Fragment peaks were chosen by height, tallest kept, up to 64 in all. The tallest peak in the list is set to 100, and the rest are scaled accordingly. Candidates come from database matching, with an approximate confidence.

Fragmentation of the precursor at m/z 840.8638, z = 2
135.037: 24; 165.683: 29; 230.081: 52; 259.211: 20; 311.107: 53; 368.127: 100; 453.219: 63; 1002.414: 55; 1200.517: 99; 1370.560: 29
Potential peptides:
#1 YM(+15.99)GLPTPEDNLDHY: 90%
Precursor error: -0.4 ppm
Intensity explained: 58%
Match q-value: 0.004
From protein: Dipeptidyl peptidase 4 (DPP4, P27487)
Protein positions: 670-683
Specificity: one end was not made by the enzyme
Stretches of unproven order: Y1-M2, P5-T6, P7-Y14
Matched peaks:
311.107 b2
368.127 b3
1002.414 y8
1200.517 y10

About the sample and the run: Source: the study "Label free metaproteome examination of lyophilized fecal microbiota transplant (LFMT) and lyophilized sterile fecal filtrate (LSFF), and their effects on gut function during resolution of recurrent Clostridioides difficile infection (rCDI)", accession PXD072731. The origin of the sample is Homo sapiens. The sample was digested using trypsin. Spectra from Orbitrap Exploris 480, fragmentation method HCD.